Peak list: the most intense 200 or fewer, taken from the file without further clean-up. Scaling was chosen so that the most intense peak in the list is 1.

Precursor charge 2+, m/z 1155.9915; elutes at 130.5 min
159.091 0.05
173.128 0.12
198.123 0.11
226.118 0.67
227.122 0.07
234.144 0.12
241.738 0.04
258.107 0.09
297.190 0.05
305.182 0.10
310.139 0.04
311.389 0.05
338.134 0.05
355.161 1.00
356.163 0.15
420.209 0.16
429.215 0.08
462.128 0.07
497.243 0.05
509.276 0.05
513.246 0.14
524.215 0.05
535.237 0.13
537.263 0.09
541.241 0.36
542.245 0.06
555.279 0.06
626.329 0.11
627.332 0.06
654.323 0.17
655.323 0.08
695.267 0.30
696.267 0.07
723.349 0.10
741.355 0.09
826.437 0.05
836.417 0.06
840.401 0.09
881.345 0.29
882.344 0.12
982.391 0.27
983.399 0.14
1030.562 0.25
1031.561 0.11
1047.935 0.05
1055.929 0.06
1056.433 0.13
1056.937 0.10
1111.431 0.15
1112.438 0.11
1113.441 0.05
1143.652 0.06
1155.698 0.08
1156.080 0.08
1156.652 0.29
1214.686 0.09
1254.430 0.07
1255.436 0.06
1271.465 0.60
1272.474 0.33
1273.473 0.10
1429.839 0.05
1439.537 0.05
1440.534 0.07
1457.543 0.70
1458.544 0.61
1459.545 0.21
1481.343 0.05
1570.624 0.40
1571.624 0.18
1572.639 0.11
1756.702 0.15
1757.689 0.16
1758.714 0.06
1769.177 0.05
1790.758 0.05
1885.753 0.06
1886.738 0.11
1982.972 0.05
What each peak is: 159.09 -> imm. W | 173.13 -> a2 | 198.12 -> internal-PQ-CO | 226.12 -> internal-PQ | 227.12 -> internal-PQ iso1 | 234.14 -> y2 | 258.11 -> internal-QE | 305.18 -> y3 | 355.16 -> internal-PQE | 356.16 -> internal-PQE iso1 | 420.21 -> y4 | 429.22 -> internal-EWL | 462.13 -> internal-C[+57.0215]DDA | 535.24 -> y5 | 537.26 -> b5-H2O | 541.24 -> internal-PQEW | 542.25 -> internal-PQEW iso1 | 555.28 -> b5 | 654.32 -> internal-PQEWL | 655.32 -> internal-PQEWL iso1 | 695.27 -> y6 | 696.27 -> y6 iso1 | 723.35 -> b6-H2O | 741.36 -> b6 | 840.40 -> internal-PQEWLW | 881.35 -> y7 | 882.34 -> y7 iso1 | 982.39 -> y8 | 983.40 -> y8 iso1 | 1055.93 -> y16^2 | 1056.43 -> y16^2 iso1 | 1056.94 -> y16^2 iso2 | 1111.43 -> y9 | 1112.44 -> y9 iso1 | 1113.44 -> y9 iso2 | 1254.43 -> y10-NH3 | 1255.44 -> y10-NH3 iso1 | 1271.47 -> y10 | 1272.47 -> y10 iso1 | 1273.47 -> y10 iso2 | 1439.54 -> y11-H2O | 1440.53 -> y11-H2O iso1 | 1457.54 -> y11 | 1458.54 -> y11 iso1 | 1459.55 -> y11 iso2 | 1570.62 -> y12 | 1571.62 -> y12 iso1 | 1572.64 -> y12 iso2 | 1756.70 -> y13 | 1885.75 -> y14
What it could be:
* SLPQEWLWC[+57.0215]ETWC[+57.0215]DDASK: confident, 99%
Modifications: carbamidomethylation on C9 and carbamidomethylation on C13
Theoretical neutral mass: 2309.9722 Da
Explained intensity: 80%
Cleavages seen: 14 of 17
Protein: UDP-glucose:glycoprotein glucosyltransferase 1 (UGGT1, Q9NYU2)
Order not fixed by the main ion series: S1-L2, P3-Q4, S17-K18

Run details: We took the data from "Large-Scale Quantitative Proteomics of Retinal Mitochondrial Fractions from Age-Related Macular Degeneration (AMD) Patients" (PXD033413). The origin of the sample is Homo sapiens. Sample conditions: material: retinal pigment epithelium, organelle-enriched fraction; clinical group: no AMD (Minnesota Grading System stage 1). The sample was digested using trypsin. Source instrument: Orbitrap Fusion Lumos.